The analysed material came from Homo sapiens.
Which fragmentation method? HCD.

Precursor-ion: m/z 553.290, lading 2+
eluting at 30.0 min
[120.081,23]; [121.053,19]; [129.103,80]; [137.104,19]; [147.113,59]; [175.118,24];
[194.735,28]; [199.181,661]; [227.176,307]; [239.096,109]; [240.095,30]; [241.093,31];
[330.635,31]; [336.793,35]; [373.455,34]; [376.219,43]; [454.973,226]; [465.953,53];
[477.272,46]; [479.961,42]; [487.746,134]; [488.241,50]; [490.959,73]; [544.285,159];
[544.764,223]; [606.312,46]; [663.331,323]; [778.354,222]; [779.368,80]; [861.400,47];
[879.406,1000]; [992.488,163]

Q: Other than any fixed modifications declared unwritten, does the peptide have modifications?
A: Yes, as follows: deamidation on N4.

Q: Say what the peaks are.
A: {"147.113": "y1+", "376.219": "y3+", "477.272": "y4+", "606.312": "y5+", "663.331": "y6+", "778.354": "y7+", "879.406": "y8+", "992.488": "y9+", "227.176": "b2+", "129.103": "y1-H2O+", "861.400": "y8-H2O+", "487.746": "y9-H2O++", "488.241": "y9-NH3++", "199.181": "a2+", "544.285": "p-H2O++"}

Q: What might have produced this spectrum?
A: LLTN(deam)GETTQK
Probability correct: 99%

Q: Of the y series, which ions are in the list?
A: y1, y3, y4, y5, y6, y7, y8 and y9.

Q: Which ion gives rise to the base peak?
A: The ion observed at m/z 879.406 is y8+. It represents the last 8 residues (TNGETTQK), charge 1+.